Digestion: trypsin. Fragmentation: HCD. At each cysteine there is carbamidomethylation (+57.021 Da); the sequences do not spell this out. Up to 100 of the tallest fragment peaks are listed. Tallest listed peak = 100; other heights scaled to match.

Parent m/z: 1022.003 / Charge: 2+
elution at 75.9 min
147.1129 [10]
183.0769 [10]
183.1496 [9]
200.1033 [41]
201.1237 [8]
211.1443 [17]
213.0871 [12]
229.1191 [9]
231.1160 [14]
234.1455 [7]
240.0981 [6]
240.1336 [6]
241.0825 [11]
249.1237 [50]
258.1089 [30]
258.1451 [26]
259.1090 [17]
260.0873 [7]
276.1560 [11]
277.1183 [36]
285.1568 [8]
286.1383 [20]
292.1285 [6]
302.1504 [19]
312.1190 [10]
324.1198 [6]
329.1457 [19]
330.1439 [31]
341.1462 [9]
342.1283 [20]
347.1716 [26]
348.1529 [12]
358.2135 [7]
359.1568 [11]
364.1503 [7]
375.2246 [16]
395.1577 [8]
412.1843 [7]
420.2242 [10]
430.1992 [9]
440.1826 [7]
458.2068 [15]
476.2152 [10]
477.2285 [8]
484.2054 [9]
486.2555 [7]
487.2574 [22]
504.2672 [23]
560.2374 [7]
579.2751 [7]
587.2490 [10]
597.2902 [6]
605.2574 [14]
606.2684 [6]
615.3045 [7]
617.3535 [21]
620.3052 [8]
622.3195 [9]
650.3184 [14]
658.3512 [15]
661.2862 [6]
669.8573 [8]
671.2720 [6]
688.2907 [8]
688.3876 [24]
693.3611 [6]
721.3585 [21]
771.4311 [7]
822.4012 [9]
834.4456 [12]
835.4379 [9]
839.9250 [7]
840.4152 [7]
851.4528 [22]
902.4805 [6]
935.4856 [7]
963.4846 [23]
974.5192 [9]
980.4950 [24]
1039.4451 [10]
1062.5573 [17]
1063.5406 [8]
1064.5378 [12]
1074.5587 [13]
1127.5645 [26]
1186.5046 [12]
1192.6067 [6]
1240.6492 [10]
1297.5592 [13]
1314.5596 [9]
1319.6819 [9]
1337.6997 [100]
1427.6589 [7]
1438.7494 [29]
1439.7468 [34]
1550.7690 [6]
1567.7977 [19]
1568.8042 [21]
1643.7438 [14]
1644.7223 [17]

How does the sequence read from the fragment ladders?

The precursor is at m/z 1022.003, its charge is 2+, and its neutral mass is 2041.991 Da.

The y series goes from the C-terminus, and its starting value is water plus a proton (19.018):
y1 147.1129: +128.0951 = K
y2 276.1560: +129.0431 = E
y3 375.2246: +99.0686 = V
y4 504.2672: +129.0426 = E
y5 617.3535: +113.0863 = L/I
y6 688.3876: +71.0341 = A
y7 851.4528: +163.0652 = Y
y8 980.4950: +129.0422 = E
y9 1127.5645: +147.0695 = F
y10 1240.6492: +113.0847 = L/I
y11 1337.6997: +97.0505 = P
y12 1438.7494: +101.0497 = T
y13 1567.7977: +129.0483 = E
Gap between the last y ion and the whole peptide (MH+): 475.20 = unidentified residues

Series: b; read from: N-terminus; start: a proton (1.007):
b2 277.1183: +276.1110 = a gap, perhaps E + F
b3 348.1529: +71.0346 = A
b4 476.2152: +128.0623 = Q
b5 605.2574: +129.0422 = E

Sequence with mass gaps: <gap 276.1110>AQETPLFEYALEVEK. Any L could be I.

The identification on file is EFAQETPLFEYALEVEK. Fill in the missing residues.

EF accounts for the 276.1110 gap (calc. 276.111).
Whole peptide: calculated 2041.988 Da, measured 2041.991.

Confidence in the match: 99%
Peak annotations: y(1) at 147.1129, PL-CO internal at 183.1496, AQ internal at 200.1033, EV-CO internal at 201.1237, PL internal at 211.1443, EV internal at 229.1191, QE-H2O internal at 240.0981, a(2) at 249.1237, QE internal at 258.1089, y(2)-H2O at 258.1451, b(2)-H2O at 259.1090, y(2) at 276.1560, b(2) at 277.1183, AQE internal at 329.1457, b(3)-H2O at 330.1439, QET-H2O internal at 341.1462, FAQ internal at 347.1716, b(3) at 348.1529, PLF internal at 358.2135, QET internal at 359.1568, EYA internal at 364.1503, y(3) at 375.2246, FEY internal at 440.1826, b(4)-H2O at 458.2068, b(4) at 476.2152, y(4)-H2O at 486.2555, PLFE internal at 487.2574, y(4) at 504.2672, b(5)-H2O at 587.2490, b(5) at 605.2574, y(5) at 617.3535, PLFEY internal at 650.3184, b(6)-H2O at 688.2907, y(6) at 688.3876, PLFEYA internal at 721.3585, y(7) at 851.4528, y(8) at 980.4950, y(9) at 1127.5645, y(10) at 1240.6492, y(11)-H2O at 1319.6819, y(11) at 1337.6997, y(12) at 1438.7494, y(12) 13C at 1439.7468, y(13)-NH3 at 1550.7690, y(13) at 1567.7977, y(13) 13C at 1568.8042